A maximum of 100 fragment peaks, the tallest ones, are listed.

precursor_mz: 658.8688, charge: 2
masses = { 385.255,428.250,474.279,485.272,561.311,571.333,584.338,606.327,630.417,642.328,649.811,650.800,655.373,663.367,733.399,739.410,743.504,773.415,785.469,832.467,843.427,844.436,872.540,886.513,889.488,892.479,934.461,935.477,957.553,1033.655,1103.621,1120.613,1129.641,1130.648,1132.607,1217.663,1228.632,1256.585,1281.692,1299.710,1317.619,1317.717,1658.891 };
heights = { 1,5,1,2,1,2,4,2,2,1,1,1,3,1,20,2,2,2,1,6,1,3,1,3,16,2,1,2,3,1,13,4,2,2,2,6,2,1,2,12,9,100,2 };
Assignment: VNK[hydroxyisobutyryl]GVATSWLR
Reliability: 0.90
Lower-ranked matches: none
Modified residues: hydroxyisobutyrylation on K3
Protein: NADPH--cytochrome P450 reductase (Por, P37040)
Residues: 485-495
Organism: Mus musculus
Assigned peaks: y3 at 474.28 | y4 at 561.31 | y6 at 733.40 | y7 at 832.47 | y8 at 889.49 | y9 at 1103.62 | y10 at 1217.66 | b3 at 428.25 | b4 at 485.27 | b5 at 584.34 | b6 at 655.37

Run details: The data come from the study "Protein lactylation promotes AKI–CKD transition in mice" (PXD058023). Taxon: Mus musculus. Sample conditions: material: kidney. Digestion enzyme: trypsin. MS/MS acquired on timsTOF Pro. The software merged each recognised isotope cluster into one peak at charge 1.